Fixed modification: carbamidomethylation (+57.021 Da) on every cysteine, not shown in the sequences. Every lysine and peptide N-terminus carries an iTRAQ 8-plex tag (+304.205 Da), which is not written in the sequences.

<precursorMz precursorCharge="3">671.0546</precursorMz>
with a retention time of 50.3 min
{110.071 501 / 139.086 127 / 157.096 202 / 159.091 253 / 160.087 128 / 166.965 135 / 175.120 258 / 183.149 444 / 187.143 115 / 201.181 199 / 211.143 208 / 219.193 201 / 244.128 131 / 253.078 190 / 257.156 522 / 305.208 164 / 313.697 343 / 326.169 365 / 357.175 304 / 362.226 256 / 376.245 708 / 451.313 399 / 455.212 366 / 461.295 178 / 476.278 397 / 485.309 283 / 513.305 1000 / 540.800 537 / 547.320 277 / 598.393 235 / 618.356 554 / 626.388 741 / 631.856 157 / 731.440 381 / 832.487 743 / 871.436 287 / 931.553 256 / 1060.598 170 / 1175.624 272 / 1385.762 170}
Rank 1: AHLPLDEVTLATALSR
Certainty: 99%
Runners-up: -
Molecular formula: C82[13C]7H151N24[15N]O27
Precursor mass error: +0.2 ppm
Bond coverage: 12 of 15
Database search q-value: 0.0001
Protein: Putative arylsulfatase D-like (C7M84_016689, A0A423SM42)
Location: 111-126
Taxon: Penaeus vannamei
Measured neutral mass: 2010.142 Da
Order not fixed by the main ion series: T12-S15
Matched peaks:
mz,ion
175.120,y1
547.320,y5
618.356,y6
731.440,y7
832.487,y8
931.553,y9
1060.598,y10
1175.624,y11
1385.762,y13
376.245,b1
513.305,b2
257.156,b2++
626.388,b3
313.697,b3++
362.226,b4++
476.278,b6++
540.800,b7++
631.856,b9-H2O++
485.309,a2
598.393,a3
183.149,int. LP-CO
211.143,int. LP
244.128,int. ATA
326.169,int. PLD
455.212,int. PLDE
110.071,H immonium

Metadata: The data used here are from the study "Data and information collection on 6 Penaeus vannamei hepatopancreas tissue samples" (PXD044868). The sample derives from Penaeus vannamei. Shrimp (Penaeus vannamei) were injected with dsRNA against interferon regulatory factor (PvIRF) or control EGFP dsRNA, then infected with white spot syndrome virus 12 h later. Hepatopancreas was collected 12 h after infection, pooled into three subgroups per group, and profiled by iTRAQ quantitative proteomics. Sample conditions: material: hepatopancreas; treatment: white spot syndrome virus infection; time: 12 h post infection. Digestion enzyme: trypsin. Measured on Q Exactive HF.